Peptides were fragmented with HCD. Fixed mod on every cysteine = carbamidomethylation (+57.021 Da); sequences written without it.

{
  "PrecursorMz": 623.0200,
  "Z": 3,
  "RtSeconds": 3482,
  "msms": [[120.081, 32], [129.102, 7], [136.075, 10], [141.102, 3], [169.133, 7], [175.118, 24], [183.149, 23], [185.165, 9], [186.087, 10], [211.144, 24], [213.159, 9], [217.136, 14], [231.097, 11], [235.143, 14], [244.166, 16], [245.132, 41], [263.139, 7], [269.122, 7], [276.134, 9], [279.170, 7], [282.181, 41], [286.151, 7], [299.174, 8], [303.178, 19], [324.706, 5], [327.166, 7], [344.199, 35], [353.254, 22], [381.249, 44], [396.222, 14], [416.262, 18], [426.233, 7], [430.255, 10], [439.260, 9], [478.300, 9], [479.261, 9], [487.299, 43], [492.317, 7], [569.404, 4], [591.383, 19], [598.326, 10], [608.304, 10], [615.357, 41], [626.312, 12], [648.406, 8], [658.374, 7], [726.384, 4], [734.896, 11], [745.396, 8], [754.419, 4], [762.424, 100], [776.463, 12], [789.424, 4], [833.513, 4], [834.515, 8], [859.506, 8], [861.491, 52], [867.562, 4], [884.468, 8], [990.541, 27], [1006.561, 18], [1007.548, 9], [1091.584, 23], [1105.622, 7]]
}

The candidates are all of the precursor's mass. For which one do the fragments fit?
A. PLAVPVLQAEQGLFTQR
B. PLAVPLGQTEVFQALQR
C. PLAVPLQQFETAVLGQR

(B)

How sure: 0.99
Peak labels:
  175.118 y1
  303.178 y2
  416.262 y3
  487.299 y4
  615.357 y5
  762.424 y6
  861.491 y7
  990.541 y8
  1091.584 y9
  211.144 b2
  282.181 b3
  381.249 b4
  478.300 b5
  591.383 b6
  648.406 b7
  776.463 b8
  1006.561 b10
  1105.622 b11
  286.151 y2-NH3
  598.326 y5-NH3
  745.396 y6-NH3
  734.896 y13-H2O++
  859.506 b9-H2O
  183.149 a2
  353.254 a4
  186.087 internal-GQ
  231.097 internal-TE
  276.134 internal-FQ
  396.222 internal-PLGQ
  626.312 internal-PLGQTE
  120.081 immonium F